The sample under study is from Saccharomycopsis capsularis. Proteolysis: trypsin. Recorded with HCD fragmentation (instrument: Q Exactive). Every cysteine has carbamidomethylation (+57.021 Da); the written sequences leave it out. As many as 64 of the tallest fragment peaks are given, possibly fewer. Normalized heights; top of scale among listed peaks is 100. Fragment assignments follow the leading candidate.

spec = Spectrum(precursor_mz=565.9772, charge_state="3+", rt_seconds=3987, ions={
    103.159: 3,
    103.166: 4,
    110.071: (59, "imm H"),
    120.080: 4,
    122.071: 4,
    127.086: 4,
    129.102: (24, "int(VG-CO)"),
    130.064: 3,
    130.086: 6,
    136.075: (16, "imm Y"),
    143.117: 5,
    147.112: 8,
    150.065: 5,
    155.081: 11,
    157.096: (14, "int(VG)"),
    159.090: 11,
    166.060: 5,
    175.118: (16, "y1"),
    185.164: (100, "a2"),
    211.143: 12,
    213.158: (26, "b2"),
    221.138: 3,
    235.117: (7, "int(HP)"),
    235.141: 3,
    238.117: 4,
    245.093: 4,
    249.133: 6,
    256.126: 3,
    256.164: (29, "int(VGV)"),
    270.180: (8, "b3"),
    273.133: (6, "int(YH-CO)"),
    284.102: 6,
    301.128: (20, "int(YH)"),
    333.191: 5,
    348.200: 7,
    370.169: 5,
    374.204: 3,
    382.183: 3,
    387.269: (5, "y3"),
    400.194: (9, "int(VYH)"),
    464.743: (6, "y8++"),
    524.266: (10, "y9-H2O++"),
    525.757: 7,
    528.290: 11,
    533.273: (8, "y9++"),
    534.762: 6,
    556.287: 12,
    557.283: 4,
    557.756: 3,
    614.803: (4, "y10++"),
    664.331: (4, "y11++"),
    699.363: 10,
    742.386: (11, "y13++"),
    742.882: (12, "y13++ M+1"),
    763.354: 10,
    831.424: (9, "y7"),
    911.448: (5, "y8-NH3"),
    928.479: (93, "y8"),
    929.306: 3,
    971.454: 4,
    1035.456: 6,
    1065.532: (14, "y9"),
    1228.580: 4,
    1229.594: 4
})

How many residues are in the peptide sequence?
Residues: 15.

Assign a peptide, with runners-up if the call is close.
1. IVGVVYHPSNNELVR, 99%

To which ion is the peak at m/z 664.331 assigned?
The ion observed at m/z 664.331 is y11++. It represents the last 11 residues (VYHPSNNELVR), charge 2+.

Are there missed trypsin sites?
None were missed.

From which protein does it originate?
40S ribosomal protein S8 (DASC09_035480, A0AAV5QPY6, Saccharomycopsis crataegensis), residues 78 to 92.

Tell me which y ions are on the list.
y1, y3, y7, y8, y9, y10, y11 and y13.